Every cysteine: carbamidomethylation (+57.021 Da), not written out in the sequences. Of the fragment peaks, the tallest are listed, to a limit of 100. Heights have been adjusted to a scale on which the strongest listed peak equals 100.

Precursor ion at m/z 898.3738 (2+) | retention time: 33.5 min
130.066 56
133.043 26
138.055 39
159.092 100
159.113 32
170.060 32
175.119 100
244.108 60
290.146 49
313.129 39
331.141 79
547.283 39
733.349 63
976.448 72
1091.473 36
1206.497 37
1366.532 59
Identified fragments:
133.043 → imm. C(cam)
159.092 → imm. W
175.119 → y1+
244.108 → b2+
290.146 → y2+
313.129 → b3-H2O+
331.141 → b3+
547.283 → y4+
733.349 → y6+
976.448 → y8+
1091.473 → y9+
1206.497 → y10+
1366.532 → y11+
Candidates, best first: {"WGSVCDDGWGEKEDR": 0.99}
Molecular formula: C75H106N22O28S; Calculated monoisotopic mass: 1794.7268 Da; Bonds covered: 10 of 14; Protein match: CD5 molecule like (CD5L, A0A9L0TP99); Species: Equus caballus; Precursor neutral mass: 1794.733 Da

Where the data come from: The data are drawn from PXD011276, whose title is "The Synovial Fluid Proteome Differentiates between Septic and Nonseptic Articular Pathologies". The sample under study is from Equus caballus. Sample conditions: material: synovial fluid; health: healthy; collection: post mortem, abattoir; extract: ProteoMiner low-abundance protein enrichment, on-bead tryptic digest. Proteins were cut into peptides with trypsin. Recorded on Q Exactive.